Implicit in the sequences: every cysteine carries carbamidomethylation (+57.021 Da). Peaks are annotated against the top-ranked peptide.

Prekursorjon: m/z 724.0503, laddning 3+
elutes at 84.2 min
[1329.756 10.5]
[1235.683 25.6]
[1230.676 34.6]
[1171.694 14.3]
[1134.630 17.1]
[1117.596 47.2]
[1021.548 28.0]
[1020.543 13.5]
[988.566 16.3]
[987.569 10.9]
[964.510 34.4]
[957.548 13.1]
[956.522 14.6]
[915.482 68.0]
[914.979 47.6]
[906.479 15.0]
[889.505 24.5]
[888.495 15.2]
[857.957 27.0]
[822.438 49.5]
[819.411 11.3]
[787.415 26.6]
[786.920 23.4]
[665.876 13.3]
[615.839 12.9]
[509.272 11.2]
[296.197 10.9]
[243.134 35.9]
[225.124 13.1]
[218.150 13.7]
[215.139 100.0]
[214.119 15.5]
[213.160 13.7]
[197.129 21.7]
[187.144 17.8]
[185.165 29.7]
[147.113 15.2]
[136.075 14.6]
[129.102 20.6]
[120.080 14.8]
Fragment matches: y1 at 147.113, y2 at 218.150, y10 at 1117.596, y11 at 1230.676, y11^2+ at 615.839, y12 at 1329.756, y14^2+ at 786.920, y15^2+ at 822.438, y16^2+ at 857.957, y17^2+ at 914.979, y18^2+ at 964.510, b2 at 243.134, y1-H2O at 129.102, y8-NH3 at 956.522, y17-NH3^2+ at 906.479, b2-H2O at 225.124, b5-H2O at 509.272, a2 at 215.139, internal IV-CO at 185.165, internal IV at 213.160, internal VN at 214.119, y14^2+ 13C at 787.415, y17^2+ 13C at 915.482
Proposed peptide: EIVNAANEVIGSIDREELAK
Posterior probability: 0.99
Modifications: none; Formula: C92H156N26O34; Calculated monoisotopic mass: 2169.1277 Da; Matched intensity: 71%; Bonds covered: 10 of 19; Source protein: Tripeptidyl-peptidase 2 (KIW84_065364, A0A9D5A9N1); Organism: Pisum sativum; Observed mass: 2169.129 Da; Stretches of unproven order: E1-I2, N7-E8, G11-L18

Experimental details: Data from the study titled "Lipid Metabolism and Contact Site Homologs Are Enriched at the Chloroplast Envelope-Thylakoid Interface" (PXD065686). The sample originates from Lathyrus oleraceus. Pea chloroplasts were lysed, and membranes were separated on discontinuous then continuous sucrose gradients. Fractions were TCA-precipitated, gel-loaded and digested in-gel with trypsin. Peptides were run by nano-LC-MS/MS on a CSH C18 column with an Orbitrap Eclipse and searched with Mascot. Sample conditions: material: chloroplast membrane fraction; extract: sucrose gradient membrane fraction, in-gel tryptic digest. Digest: trypsin. Run on Orbitrap Eclipse.